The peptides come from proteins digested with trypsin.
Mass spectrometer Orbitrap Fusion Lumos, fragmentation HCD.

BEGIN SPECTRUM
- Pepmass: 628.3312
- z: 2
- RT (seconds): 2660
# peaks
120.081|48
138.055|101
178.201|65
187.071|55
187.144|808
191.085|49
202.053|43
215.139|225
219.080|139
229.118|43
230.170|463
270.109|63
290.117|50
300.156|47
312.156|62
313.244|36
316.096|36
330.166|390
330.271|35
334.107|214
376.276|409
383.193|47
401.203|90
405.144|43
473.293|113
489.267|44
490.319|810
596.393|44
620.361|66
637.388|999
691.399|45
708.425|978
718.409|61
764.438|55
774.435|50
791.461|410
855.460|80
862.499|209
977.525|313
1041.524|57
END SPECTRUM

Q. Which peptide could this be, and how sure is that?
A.
- TLDAM[Oxidation]AFNK[TMT6plex] (prob. 0.99)

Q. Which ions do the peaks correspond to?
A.
637.388: y3
708.425: y4
490.319: y2
187.144: a2
230.170: tag ion
791.461: y5-CH4SO
376.276: y1
330.166: b3
977.525: y7-CH4SO
215.139: b2
334.107: internal-DAM[Oxidation]
862.499: y6-CH4SO
219.080: internal-AM[Oxidation]
473.293: y2-NH3
401.203: b4
855.460: y5
620.361: y3-NH3
312.156: b3-H2O
1041.524: y7
187.071: internal-DA
290.117: internal-AM[Oxidation]A
191.085: internal-AM[Oxidation]-CO
120.081: imm. F
300.156: internal-LDA
383.193: b4-H2O
691.399: y4-NH3
229.118: internal-LD
405.144: internal-DAM[Oxidation]A

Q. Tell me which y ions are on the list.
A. y1, y2, y3, y4, y5 and y7.

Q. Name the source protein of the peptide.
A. Beta-hexosaminidase subunit beta (Hexb, P20060), residues 201 to 209.

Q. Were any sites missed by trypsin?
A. None.

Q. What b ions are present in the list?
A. b2, b3 and b4.